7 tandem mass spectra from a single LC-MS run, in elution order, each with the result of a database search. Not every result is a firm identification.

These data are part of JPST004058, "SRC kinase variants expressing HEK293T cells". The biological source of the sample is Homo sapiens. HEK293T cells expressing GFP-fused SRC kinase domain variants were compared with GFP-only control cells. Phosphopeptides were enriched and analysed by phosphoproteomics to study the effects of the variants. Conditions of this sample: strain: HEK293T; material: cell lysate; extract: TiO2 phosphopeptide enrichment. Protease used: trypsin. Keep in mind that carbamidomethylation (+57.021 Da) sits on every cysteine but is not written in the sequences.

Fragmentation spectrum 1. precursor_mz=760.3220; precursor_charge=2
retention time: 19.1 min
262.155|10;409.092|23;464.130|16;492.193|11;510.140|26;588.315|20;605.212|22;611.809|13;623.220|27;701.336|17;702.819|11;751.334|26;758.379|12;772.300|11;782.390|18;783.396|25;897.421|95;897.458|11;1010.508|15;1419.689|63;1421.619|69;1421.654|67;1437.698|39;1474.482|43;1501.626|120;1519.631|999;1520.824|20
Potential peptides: {"KWATTAAS(ph)NSCSR": "outside chance, 35%", "KWATTAASNS(ph)CSR": "outside chance, 15%", "KWATTAASNSCS(ph)R": "outside chance, 5%", "other": "uncertain, 45%"}
Peaks accounted for (best match): y2 +SR (262.155), b5 (588.315), y4-NH3 (492.193), precursor (1519.631)

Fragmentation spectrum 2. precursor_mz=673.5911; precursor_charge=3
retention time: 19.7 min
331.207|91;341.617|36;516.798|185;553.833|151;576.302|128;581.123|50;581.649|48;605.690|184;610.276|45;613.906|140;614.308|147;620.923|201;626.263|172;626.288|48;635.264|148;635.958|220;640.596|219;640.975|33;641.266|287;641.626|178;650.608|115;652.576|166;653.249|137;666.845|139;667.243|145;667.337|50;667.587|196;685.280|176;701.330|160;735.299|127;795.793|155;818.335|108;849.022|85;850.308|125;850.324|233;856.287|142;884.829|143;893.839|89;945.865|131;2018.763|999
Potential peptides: unknown

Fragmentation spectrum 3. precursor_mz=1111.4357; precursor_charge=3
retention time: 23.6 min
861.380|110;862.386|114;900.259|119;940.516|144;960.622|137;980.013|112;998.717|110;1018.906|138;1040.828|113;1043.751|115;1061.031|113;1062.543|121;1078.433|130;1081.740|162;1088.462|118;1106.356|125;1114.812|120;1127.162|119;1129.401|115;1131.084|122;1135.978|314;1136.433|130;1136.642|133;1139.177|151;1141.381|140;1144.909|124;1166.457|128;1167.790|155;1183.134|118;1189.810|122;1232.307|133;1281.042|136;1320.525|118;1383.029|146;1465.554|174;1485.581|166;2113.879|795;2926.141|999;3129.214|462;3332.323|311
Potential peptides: no reliable match

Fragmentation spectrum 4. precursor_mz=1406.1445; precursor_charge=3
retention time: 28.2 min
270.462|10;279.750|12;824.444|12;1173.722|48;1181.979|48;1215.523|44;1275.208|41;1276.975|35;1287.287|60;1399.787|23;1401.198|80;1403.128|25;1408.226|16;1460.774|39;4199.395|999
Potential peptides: unknown

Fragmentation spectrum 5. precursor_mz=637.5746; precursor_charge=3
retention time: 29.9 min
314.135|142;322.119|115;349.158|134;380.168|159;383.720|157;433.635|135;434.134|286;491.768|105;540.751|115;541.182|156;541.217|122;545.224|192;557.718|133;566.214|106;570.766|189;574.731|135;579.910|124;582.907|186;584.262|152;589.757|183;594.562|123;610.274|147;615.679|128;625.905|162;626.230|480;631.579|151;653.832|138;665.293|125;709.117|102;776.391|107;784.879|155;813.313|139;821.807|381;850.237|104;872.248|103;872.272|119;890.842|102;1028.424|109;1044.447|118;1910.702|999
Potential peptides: not identified

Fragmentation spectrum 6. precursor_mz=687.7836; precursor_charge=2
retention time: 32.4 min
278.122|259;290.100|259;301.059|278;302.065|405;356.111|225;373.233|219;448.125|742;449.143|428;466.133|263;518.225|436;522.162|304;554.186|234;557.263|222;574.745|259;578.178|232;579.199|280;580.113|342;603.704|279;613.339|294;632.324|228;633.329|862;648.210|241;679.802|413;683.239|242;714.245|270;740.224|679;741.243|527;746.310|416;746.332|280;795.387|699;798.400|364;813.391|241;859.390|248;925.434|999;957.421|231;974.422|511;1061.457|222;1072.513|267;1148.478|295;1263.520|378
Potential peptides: not identified

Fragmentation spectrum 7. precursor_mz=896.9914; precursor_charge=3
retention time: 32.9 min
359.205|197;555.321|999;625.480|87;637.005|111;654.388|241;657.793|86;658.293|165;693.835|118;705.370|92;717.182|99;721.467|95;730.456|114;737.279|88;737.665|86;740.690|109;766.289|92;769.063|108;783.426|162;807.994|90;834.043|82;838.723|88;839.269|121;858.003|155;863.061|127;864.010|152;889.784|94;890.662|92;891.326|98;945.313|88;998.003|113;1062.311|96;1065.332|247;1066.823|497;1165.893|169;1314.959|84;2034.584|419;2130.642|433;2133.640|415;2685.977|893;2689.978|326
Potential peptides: unidentified